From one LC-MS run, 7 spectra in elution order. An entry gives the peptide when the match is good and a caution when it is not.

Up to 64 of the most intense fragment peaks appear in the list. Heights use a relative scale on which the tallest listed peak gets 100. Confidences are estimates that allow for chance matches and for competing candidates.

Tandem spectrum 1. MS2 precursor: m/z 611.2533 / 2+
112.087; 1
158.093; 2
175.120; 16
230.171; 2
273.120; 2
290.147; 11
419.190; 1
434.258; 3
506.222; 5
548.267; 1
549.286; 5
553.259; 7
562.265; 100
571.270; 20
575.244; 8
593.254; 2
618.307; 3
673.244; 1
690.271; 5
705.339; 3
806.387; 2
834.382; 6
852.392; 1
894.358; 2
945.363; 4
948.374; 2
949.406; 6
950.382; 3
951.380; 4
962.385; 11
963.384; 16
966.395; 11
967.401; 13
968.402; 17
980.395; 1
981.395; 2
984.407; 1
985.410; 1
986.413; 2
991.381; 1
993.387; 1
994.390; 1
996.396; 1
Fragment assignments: 112.087 [imm(R-NH3)], 158.093 [y1-NH3], 175.120 [y1], 273.120 [y2-NH3], 290.147 [y2], 419.190 [y3], 434.258 [b1], 506.222 [y4], 549.286 [b2], 562.265 [precursor-H3PO4 2+], 575.244 [y5-H3PO4], 618.307 [b3-H3PO4], 690.271 [y6-H3PO4], 705.339 [b4-H3PO4], 834.382 [b5-H3PO4], 949.406 [b6-H3PO4]
Call: (tmtpro)-EDS(ph)SEDR
Certainty: almost certain
Not ruled out: nothing close
Precursor neutral mass: 1220.492 Da | Order taken from the database: none

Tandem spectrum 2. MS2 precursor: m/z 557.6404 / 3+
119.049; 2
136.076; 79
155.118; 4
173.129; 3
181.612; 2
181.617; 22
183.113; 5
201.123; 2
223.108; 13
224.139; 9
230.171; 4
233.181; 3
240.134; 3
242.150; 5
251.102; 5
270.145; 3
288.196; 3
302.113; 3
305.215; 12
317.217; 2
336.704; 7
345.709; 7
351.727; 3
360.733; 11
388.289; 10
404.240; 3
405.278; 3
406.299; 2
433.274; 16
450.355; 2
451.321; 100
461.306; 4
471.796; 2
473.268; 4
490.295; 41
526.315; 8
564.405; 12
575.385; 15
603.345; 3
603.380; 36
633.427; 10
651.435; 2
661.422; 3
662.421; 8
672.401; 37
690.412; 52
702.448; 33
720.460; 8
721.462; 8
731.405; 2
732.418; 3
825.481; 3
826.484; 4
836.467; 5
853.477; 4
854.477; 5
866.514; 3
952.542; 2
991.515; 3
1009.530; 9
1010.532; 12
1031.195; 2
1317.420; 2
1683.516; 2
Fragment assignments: 136.076 [imm(Y)], 173.129 [internal-LS-CO], 183.113 [internal-LS-H2O], 201.123 [internal-LS], 223.108 [internal-SY-CO], 251.102 [internal-SY], 305.215 [cleaved tag], 317.217 [y3-H3PO4 2+], 360.733 [y4-H3PO4 2+], 405.278 [a1], 433.274 [b1], 451.321 [y1], 473.268 [b2-NH3], 490.295 [b2], 564.405 [y2], 575.385 [a3], 603.380 [b3], 633.427 [y3-H3PO4], 662.421 [a4], 672.401 [b4-H2O], 690.412 [b4], 720.460 [y4-H3PO4], 731.405 [y3], 825.481 [a5], 853.477 [b5], 1009.530 [b7-H3PO4]
Call: (tmtpro)-QGLSYSS(ph)LK(tmtpro)
Certainty: highly likely
Not ruled out: (tmtpro)-QGLSYS(ph)SLK(tmtpro) [less likely]
Same sequence; the site is what is uncertain.
Precursor neutral mass: 1669.899 Da | Order taken from the database: none

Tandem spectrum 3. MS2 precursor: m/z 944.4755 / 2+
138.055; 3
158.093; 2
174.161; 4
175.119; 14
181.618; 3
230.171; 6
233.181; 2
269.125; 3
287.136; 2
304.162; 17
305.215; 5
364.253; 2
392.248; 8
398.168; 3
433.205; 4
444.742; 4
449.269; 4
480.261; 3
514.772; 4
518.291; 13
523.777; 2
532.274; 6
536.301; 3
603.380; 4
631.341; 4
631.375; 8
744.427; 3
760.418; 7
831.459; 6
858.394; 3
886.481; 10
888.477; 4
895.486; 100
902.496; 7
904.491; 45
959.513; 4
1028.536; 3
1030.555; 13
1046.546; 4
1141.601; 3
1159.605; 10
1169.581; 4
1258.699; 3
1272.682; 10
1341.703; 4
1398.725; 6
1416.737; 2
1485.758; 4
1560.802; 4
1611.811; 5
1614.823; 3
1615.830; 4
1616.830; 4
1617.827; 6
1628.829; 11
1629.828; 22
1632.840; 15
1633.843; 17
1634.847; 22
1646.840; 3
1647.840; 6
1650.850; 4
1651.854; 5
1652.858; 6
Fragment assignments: 158.093 [y1-NH3], 175.119 [y1], 287.136 [y2-NH3], 304.162 [y2], 305.215 [cleaved tag], 364.253 [a1], 392.248 [b1], 433.205 [y3], 449.269 [b2], 518.291 [b3-H3PO4], 532.274 [y4], 631.341 [y5], 631.375 [b4-H3PO4], 744.427 [y6], 760.418 [b5-H3PO4], 831.459 [y7], 858.394 [b5], 888.477 [b6-H3PO4], 895.486 [precursor-H3PO4 2+], 902.496 [y8], 959.513 [b7-H3PO4], 1030.555 [y9], 1046.546 [b8-H3PO4], 1159.605 [y10], 1258.699 [b10-H3PO4], 1272.682 [y11], 1341.703 [y12-H3PO4], 1398.725 [y13-H3PO4]
Call: (tmtpro)-SGS(ph)IEQASLVVEER
Certainty: almost certain
Not ruled out: nothing close
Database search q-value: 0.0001 | Precursor neutral mass: 1886.936 Da | Order taken from the database: none

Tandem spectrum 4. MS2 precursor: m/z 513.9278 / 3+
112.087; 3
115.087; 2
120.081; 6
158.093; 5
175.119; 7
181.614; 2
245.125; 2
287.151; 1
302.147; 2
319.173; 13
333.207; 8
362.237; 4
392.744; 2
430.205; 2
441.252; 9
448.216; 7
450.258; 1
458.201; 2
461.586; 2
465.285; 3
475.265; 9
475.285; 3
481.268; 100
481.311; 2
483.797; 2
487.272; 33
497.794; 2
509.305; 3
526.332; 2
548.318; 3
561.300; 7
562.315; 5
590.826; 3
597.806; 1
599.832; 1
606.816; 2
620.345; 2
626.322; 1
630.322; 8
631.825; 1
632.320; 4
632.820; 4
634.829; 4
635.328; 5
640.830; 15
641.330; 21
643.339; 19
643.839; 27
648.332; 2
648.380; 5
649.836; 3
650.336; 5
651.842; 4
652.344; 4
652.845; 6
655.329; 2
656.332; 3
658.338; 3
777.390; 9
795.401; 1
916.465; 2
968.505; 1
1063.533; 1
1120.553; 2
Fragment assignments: 112.087 [imm(R-NH3)], 120.081 [imm(F)], 158.093 [y1-NH3], 175.119 [y1], 245.125 [y2-NH3], 302.147 [y3-NH3], 319.173 [y3], 333.207 [b3 2+], 362.237 [b1], 430.205 [y4-H2O], 441.252 [b5-H3PO4 2+], 448.216 [y4], 481.268 [precursor-H3PO4 3+], 481.311 [a2], 497.794 [b6-H3PO4 2+], 509.305 [b2], 561.300 [y5], 562.315 [b7-H3PO4 2+], 590.826 [b8-H3PO4 2+], 630.322 [y6-H3PO4], 648.380 [b3-NH3], 777.390 [y7-H3PO4]
Call: (tmtpro)-GFRFS(ph)LEGSR
Certainty: almost certain
Not ruled out: nothing close
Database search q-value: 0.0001 | Precursor neutral mass: 1538.762 Da | Order taken from the database: F4-S5, G8-S9

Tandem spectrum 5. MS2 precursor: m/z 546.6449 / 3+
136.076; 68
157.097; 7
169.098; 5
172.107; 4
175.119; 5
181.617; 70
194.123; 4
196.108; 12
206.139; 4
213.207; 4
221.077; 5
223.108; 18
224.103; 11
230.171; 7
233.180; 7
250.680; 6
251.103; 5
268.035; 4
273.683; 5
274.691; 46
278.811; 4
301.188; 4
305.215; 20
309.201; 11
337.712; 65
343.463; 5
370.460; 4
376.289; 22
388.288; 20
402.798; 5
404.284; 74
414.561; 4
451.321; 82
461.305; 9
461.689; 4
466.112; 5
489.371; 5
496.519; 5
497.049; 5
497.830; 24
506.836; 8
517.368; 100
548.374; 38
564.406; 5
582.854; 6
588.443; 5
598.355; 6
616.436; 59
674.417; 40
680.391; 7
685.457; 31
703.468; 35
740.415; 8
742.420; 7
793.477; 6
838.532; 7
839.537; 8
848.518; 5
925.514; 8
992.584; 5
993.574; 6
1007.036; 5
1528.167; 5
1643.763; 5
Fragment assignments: 136.076 [imm(Y)], 223.108 [internal-SY-CO], 251.103 [internal-SY], 274.691 [y2 2+], 305.215 [cleaved tag], 309.201 [y3-H3PO4 2+], 337.712 [y4-H3PO4 2+], 376.289 [a1], 404.284 [b1], 451.321 [y1], 489.371 [a2], 517.368 [b2], 548.374 [y2], 588.443 [a3], 616.436 [b3], 674.417 [y4-H3PO4], 685.457 [b4-H2O], 703.468 [b4], 848.518 [b5-H2O], 992.584 [b7-H3PO4]
Call: (tmtpro)-VLVSYGS(ph)PK(tmtpro)
Certainty: almost certain
Not ruled out: nothing close
Precursor neutral mass: 1636.913 Da | Order taken from the database: Y5-S7

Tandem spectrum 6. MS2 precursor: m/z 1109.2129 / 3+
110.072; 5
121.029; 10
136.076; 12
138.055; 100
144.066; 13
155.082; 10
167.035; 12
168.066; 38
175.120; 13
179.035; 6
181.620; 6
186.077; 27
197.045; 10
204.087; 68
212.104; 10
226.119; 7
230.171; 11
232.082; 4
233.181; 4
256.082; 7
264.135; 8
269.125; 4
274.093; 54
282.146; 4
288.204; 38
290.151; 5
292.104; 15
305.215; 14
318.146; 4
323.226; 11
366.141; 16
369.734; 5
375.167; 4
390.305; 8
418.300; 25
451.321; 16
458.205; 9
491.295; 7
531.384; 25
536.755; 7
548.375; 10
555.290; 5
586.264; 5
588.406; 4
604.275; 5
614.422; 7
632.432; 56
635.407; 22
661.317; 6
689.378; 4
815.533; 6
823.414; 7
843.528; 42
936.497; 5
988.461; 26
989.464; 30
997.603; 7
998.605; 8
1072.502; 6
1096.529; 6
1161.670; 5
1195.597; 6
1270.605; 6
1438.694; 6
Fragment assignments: 136.076 [imm(Y)], 175.120 [y1], 269.125 [internal-NPG], 288.204 [y2], 305.215 [cleaved tag], 390.305 [a1], 418.300 [b1], 531.384 [b2], 614.422 [b3-H2O], 632.432 [b3], 661.317 [y5], 815.533 [a5], 843.528 [b5], 988.461 [y8], 989.464 [y8 isotope], 997.603 [b7]
Call: (tmtpro)-LLTPNPGY(ph)GTQVGTSPAPTTPTEEEDLR
Certainty: less likely
Not ruled out: (tmtpro)-LLTPNPGYGTQVGTS(ph)PAPTTPTEEEDLR [less likely]; (tmtpro)-LLTPNPGYGTQVGTSPAPTT(ph)PTEEEDLR [less likely]; (tmtpro)-LLTPNPGYGT(ph)QVGTSPAPTTPTEEEDLR [less likely]
Same sequence; the site is what is uncertain.
Precursor neutral mass: 3324.617 Da

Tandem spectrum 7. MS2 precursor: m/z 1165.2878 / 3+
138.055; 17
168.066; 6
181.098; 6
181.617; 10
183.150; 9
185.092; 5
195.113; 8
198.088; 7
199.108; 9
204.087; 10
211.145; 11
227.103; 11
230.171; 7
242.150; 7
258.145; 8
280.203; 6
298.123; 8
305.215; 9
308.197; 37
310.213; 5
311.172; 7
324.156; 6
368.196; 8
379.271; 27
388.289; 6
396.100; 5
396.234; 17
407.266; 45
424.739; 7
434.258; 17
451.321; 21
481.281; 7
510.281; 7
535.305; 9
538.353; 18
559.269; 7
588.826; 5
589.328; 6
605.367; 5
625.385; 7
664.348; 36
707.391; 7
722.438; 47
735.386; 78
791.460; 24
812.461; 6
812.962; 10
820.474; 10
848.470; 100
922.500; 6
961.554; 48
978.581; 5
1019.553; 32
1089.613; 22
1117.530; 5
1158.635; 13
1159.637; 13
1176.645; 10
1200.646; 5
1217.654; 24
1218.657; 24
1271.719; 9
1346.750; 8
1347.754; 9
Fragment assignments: 181.098 [internal-PT-H2O], 183.150 [internal-PL-CO], 185.092 [internal-SP], 195.113 [internal-PP], 199.108 [internal-PT], 211.145 [internal-PL], 227.103 [internal-PE], 242.150 [internal-LQ], 258.145 [internal-SIG], 305.215 [cleaved tag], 308.197 [internal-PPL], 310.213 [internal-PLV], 324.156 [internal-PEP], 396.100 [internal-PMS(ph)], 396.234 [y5-H3PO4 2+], 407.266 [internal-PPLV], 434.258 [b1], 451.321 [y1], 510.281 [y7-H3PO4 2+], 535.305 [b2], 538.353 [y2], 559.269 [y7 2+], 605.367 [internal-PPLVPT], 625.385 [y3], 664.348 [b3], 707.391 [a4], 722.438 [y4], 735.386 [b4], 791.460 [y5-H3PO4], 812.461 [y13-H3PO4 2+], 812.962 [y13-H3PO4 2+ isotope], 820.474 [a5], 848.470 [b5], 922.500 [y6-H3PO4], 961.554 [b6], 1019.553 [y7-H3PO4], 1089.613 [b7], 1117.530 [y7], 1158.635 [b8-H2O], 1159.637 [b8-H2O isotope], 1176.645 [b8], 1217.654 [y9-H3PO4], 1218.657 [y9-H3PO4 isotope], 1271.719 [b9-H2O], 1346.750 [b10], 1347.754 [b10 isotope]
Call: (tmtpro)-ETEALLQSIGISPEPPLVPTPMS(ph)PSSK(tmtpro)
Certainty: almost certain
Not ruled out: nothing close
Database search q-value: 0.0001 | Precursor neutral mass: 3492.842 Da | Order taken from the database: I9-G10, I11-T20, P21-S23

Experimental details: Material from Mus musculus was analysed. Recorded for this sample: strain: C57BL/6J; material: substantia nigra; extract: phosphopeptide enrichment (Fe-NTA); method: TMTpro multiplex, Orbitrap LC-MS/MS; mixed conditions: alpha-synuclein monomer or preformed fibril injection, normoxia (21% oxygen) or hypoxia (11% oxygen). Protease used: trypsin. Fragmented using HCD.